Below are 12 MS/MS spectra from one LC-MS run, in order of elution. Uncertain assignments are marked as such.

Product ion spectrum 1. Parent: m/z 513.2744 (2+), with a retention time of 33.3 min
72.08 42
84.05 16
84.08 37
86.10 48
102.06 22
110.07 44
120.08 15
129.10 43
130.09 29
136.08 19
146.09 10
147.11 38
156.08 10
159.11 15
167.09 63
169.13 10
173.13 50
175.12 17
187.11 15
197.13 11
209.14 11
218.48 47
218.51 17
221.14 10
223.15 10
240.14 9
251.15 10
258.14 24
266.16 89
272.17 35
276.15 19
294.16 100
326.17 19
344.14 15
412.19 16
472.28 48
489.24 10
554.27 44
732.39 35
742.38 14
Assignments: b2 = 294.16; a2 = 266.16; a1 = 167.09; y4 = 472.28; imm. H = 110.07; b4 = 554.27; y1-H2O = 129.10; imm. V = 72.08; y1 = 147.11; imm. K-NH3 = 84.08; y6 = 732.39; y1-NH3 = 130.09; y2-H2O = 258.14; imm. E = 102.06; b5++ = 326.17; imm. Y = 136.08; y2 = 276.15; imm. E-H2O = 84.05; internal-VP = 197.13; internal-VP-CO = 169.13
First choice: H[Carbamidomethyl]VPYPVEK
Estimated confidence: 60%
Alternatives: [Carbamidomethyl]-HVPYPVEK (confidence 15%)
The peaks do not settle the modification site.

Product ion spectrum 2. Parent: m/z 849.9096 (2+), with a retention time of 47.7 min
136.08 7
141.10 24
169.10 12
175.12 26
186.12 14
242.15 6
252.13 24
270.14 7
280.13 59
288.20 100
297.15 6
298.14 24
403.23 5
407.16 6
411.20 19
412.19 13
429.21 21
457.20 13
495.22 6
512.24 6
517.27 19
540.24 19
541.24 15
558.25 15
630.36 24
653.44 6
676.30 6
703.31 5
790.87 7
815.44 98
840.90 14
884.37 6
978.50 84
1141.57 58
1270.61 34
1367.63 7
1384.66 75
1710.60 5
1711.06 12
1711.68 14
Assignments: y2 = 288.20; y7 = 815.44; y8 = 978.50; y11 = 1384.66; y9 = 1141.57; y10 = 1270.61; y1 = 175.12; b2-NH3 = 298.14; y5 = 630.36; b3 = 429.21; y4 = 517.27; b3-H2O = 411.20; b4-H2O = 540.24; b4 = 558.25; parent-H2O++ = 840.90; b3-NH3 = 412.19; imm. Y = 136.08; y11-NH3 = 1367.63; internal-NEY = 407.16; b6 = 884.37; internal-QL = 242.15; b2-H2O = 297.15; y3 = 403.23; b5-H2O = 703.31
First choice: EK[Carbamidomethyl]NEYYGQLNDLR
Estimated confidence: 50%
Alternatives: [Carbamidomethyl]-EKNEYYGQLNDLR (confidence 20%)
The peaks do not settle the modification site.

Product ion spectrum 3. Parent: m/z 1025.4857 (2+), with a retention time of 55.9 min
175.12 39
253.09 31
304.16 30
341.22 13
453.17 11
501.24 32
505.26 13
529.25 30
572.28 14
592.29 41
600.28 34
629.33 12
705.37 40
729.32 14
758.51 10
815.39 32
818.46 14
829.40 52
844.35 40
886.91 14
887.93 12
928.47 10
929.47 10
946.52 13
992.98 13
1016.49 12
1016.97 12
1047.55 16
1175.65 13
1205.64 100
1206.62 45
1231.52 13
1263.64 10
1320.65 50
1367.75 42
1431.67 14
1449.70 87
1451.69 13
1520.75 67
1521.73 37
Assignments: y11 = 1205.64; y13 = 1449.70; y14 = 1520.75; y15++ = 829.40; y12 = 1320.65; y5 = 592.29; b7 = 844.35; y6 = 705.37; y1 = 175.12; b5 = 600.28; a4 = 501.24; internal-DH = 253.09; b4 = 529.25; y9 = 1047.55; y13-H2O = 1431.67; y7 = 818.46; a5 = 572.28; y16++ = 886.91; b6 = 729.32; y4 = 505.26; b11 = 1231.52; y8 = 946.52; parent-NH3++ = 1016.49; internal-DHAE = 453.17; y8-NH3 = 929.47
First choice: LYDHAEDGTTQLLSGC[Carbamidomethyl]LR as its M+1 isotope
Estimated confidence: 90%

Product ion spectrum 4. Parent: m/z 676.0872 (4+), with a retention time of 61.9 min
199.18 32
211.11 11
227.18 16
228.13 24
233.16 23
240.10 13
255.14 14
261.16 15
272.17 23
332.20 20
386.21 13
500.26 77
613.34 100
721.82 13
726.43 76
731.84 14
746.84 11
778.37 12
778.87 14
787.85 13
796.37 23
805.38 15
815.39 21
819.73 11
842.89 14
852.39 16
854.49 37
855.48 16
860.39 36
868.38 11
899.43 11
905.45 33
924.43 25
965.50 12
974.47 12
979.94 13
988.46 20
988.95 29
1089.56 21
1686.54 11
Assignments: y5 = 613.34; y4 = 500.26; y6 = 726.43; y7 = 854.49; internal-LI-CO = 199.18; b2 = 228.13; y2 = 272.17; internal-LI = 227.18; y2-NH3 = 255.14; y3 = 386.21; b2-NH3 = 211.11
First choice: LNQESIAQGQLIEEQQQLINNPR plus a calcium ion in place of two protons (+37.947 Da), site not determined
Estimated confidence: 40%

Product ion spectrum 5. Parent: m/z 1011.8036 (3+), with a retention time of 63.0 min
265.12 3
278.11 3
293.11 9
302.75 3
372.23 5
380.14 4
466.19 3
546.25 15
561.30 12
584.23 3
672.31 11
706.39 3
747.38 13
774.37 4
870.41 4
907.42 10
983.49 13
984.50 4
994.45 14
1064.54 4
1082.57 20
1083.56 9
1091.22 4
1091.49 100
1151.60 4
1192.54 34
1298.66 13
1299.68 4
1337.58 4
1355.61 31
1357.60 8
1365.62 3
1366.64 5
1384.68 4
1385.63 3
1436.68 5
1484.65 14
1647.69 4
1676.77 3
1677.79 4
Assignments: y9 = 1091.49; y10 = 1192.54; y11 = 1355.61; b11 = 1082.57; y9++ = 546.25; y12 = 1484.65; y8 = 994.45; b10 = 983.49; y6 = 747.38; y5 = 561.30; b7 = 672.31; y7 = 907.42; internal-YE = 293.11; b12-H2O = 1151.60; b15++ = 774.37; y11-H2O = 1337.58; b11-H2O = 1064.54; y13 = 1647.69; b9 = 870.41; b14 = 1384.68; b16 = 1676.77; internal-YT = 265.12; internal-STNY = 466.19; internal-NY = 278.11
First choice: GVGYGHTPTLVSTNYEYTPSC[Carbamidomethyl]WGTIDR as its M+2 isotope
Estimated confidence: 99%

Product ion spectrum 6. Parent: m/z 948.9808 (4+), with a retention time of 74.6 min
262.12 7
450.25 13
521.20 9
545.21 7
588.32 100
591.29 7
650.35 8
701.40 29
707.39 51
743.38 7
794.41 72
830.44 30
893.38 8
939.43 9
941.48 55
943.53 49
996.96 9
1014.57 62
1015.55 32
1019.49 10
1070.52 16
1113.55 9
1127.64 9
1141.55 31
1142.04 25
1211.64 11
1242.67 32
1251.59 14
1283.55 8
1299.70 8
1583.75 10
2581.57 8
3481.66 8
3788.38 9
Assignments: y7 = 794.41; y8 = 941.48; y6 = 707.39; y9 = 1070.52; y3 = 450.25; b22++ = 1211.64; y14 = 1583.75; y10-NH3++ = 591.29
First choice: LTTNNFALGYTTKDFVLHTAVNDGQEFSGSIFQR as its M+1 isotope
Estimated confidence: 55%

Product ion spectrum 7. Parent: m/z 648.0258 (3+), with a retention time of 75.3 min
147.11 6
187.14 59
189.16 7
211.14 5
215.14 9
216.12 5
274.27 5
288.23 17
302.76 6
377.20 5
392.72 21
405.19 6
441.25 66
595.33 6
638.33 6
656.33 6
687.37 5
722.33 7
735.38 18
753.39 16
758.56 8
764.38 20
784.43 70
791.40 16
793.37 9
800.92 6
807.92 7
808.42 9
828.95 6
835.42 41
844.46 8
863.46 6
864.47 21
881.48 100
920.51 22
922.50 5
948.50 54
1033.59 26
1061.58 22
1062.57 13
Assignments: y8 = 881.48; y7 = 784.43; y8++ = 441.25; a2 = 187.14; b9 = 948.50; b8 = 835.42; a10 = 1033.59; a9 = 920.51; b10 = 1061.58; y7++ = 392.72; y16++ = 864.47; b7 = 764.38; b2 = 215.14; y15++ iso1 = 808.42; y15++ = 807.92; y8-H2O = 863.46; y1 = 147.11; y6 = 687.37; internal-LP = 211.14
First choice: TLIDALDAILPPARPTDK and a sodium ion in place of a proton (+21.982 Da), position not fixed by the fragments
Estimated confidence: 90%

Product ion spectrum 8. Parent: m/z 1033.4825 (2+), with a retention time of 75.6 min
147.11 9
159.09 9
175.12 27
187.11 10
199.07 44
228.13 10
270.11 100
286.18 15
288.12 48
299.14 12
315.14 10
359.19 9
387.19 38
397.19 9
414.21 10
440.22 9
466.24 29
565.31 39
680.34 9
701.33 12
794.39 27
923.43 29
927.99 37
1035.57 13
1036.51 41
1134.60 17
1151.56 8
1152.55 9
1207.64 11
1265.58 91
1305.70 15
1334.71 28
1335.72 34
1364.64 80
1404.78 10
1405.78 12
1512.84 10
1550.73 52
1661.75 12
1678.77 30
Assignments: b3-H2O = 270.11; y10 = 1265.58; y11 = 1364.64; y12 = 1550.73; b3 = 288.12; b2-H2O = 199.07; y8 = 1036.51; y4 = 565.31; b4 = 387.19; y13 = 1678.77; y7 = 923.43; y3 = 466.24; y1 = 175.12; y6 = 794.39; y13-NH3 = 1661.75; b6 = 701.33; internal-VQW = 414.21; internal-QW = 315.14; internal-VQ = 228.13; a4 = 359.19; y5 = 680.34; imm. W = 159.09
First choice: DTAVQWVNDIENDVQYR as its M+1 isotope
Estimated confidence: 99%

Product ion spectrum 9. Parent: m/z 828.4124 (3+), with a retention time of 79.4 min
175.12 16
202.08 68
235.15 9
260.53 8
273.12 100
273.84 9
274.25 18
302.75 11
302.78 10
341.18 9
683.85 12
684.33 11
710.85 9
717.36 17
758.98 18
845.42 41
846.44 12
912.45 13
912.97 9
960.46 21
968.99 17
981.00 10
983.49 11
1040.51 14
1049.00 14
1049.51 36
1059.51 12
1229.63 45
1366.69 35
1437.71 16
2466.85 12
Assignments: b3 = 273.12; b2 = 202.08; y12 = 1229.63; y8 = 845.42; y13 = 1366.69; y9 = 960.46; y6 = 717.36; y19++ = 968.99; y1 = 175.12; y14 = 1437.71; y20-NH3++ = 1040.51; y20++ = 1049.00; y18++ = 912.45; y10 = 1059.51; y13++ = 683.85; y14-NH3++ = 710.85
First choice: SNALC[Carbamidomethyl]LSDAIAHGLVDGAGWIADR as its M+1 isotope
Estimated confidence: 99%

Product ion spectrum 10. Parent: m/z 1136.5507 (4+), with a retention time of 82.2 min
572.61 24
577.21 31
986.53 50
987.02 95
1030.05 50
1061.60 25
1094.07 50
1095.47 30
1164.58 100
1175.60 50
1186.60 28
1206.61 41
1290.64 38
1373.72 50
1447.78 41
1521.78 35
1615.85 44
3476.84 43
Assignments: y17++ iso1 = 987.02; y18++ = 1030.05; y20++ = 1094.07; y17++ = 986.53; y21++ = 1175.60
First choice: NLTDENAPDVYSC[Carbamidomethyl]MQLLLDYGASPNIVDQGEFTPLHHVLR as its M+1 isotope
Estimated confidence: 55%

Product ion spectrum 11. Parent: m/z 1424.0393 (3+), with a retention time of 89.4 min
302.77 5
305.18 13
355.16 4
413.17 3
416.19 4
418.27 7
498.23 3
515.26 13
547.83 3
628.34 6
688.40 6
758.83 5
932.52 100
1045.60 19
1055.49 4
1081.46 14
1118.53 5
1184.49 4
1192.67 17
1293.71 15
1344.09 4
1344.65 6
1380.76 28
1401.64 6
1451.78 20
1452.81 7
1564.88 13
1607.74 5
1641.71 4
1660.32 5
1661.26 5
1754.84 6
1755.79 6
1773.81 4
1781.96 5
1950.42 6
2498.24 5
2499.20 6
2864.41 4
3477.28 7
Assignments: y9 = 932.52; y13 = 1380.76; y14 = 1451.78; y10 = 1045.60; y11 = 1192.67; y12 = 1293.71; b10-NH3 = 1081.46; internal-PFGNV = 515.26; y3 = 305.18; y15 = 1564.88; y4 = 418.27; internal-PFGNVI = 628.34; y7 = 688.40; b15-NH3 = 1754.84; y23 = 2498.24; internal-PQE = 355.16; internal-PFGN = 416.19; b14-NH3 = 1641.71; b23-H2O++ = 1344.09; internal-EGPE = 413.17
First choice: QIEGPEGC[Carbamidomethyl]NLFIYHLPQEFTDTDLASTFLPFGNVISAK as its M+1 isotope
Estimated confidence: 65%
Alternatives: QIEGPEGC[Carbamidomethyl]N[Deamidated]LFIYHLPQEFTDTDLASTFLPFGNVISAK (confidence 20%)
Either deamidation, or the instrument picked a heavier isotope.

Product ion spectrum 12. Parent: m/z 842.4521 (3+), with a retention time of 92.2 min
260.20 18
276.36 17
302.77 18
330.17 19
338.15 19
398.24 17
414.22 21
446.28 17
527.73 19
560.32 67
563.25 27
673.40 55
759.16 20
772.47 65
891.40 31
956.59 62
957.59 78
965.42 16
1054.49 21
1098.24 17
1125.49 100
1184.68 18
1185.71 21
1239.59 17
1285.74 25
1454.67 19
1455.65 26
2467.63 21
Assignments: b11 = 1125.49; y8 iso1 = 957.59; y4 = 560.32; y6 = 772.47; y8 = 956.59; y5 = 673.40; b9 = 891.40; b11++ = 563.25; y11 = 1285.74; b3 = 338.15; internal-LTD = 330.17; b10++ = 527.73; b14 = 1454.67; y2 = 260.20; y3 = 446.28
First choice: EAHPPTSGNYALTDIIAVLNWIK as its M+2 isotope
Estimated confidence: 99%

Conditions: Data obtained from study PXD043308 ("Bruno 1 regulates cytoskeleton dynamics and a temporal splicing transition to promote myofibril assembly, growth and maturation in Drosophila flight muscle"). The sample derives from Drosophila melanogaster. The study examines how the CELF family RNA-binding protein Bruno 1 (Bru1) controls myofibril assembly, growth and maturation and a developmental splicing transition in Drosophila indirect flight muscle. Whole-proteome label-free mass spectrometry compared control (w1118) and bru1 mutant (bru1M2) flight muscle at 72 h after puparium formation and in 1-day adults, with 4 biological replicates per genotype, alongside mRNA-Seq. Sample conditions: material: flight muscle. Peptides were produced with trypsin as the protease. MS2 spectra: HCD, acquired on Q Exactive HF.